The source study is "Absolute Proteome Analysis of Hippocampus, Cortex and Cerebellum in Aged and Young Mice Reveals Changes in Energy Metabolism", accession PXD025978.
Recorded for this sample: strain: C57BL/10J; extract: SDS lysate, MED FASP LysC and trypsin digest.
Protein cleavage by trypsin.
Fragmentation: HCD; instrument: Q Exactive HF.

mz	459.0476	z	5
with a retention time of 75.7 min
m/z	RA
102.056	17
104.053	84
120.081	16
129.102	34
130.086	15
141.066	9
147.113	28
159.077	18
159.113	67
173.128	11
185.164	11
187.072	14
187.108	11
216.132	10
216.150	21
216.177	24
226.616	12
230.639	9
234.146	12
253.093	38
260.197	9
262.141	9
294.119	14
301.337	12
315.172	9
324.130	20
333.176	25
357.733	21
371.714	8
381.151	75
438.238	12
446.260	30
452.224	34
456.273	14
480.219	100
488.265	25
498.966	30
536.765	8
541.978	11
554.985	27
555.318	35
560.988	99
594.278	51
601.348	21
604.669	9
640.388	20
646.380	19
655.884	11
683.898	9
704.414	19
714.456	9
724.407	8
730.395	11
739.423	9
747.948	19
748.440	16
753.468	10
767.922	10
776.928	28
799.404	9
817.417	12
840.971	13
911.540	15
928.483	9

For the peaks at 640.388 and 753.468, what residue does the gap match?
Gap 113.080: leucine or isoleucine (L/I), residue mass 113.084.

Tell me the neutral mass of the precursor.
Multiplying (m/z − 1.00728) by 5 gives a neutral mass of 2290.202 Da.

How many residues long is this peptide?
It has 21 residues.

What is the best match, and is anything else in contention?
DHAGVMGESNRLLSALIRHSK [confident, 99%]

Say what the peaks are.
102.056 (Imm-E), 104.053 (Imm-M), 129.102 (y1-H2O), 130.086 (y1-NH3), 141.066 (internal-SA-H2O), 147.113 (y1), 159.077 (internal-SA), 187.072 (internal-GE), 216.132 (y2-H2O), 234.146 (y2), 253.093 (b2), 324.130 (b3), 381.151 (b4), 452.224 (a5), 456.273 (y8++), 480.219 (b5), 498.966 (y13+++), 541.978 (y14+++), 560.988 (y15+++), 604.669 (y16+++), 640.388 (y5), 747.948 (y13++), 753.468 (y6), 840.971 (y15++), 911.540 (y8)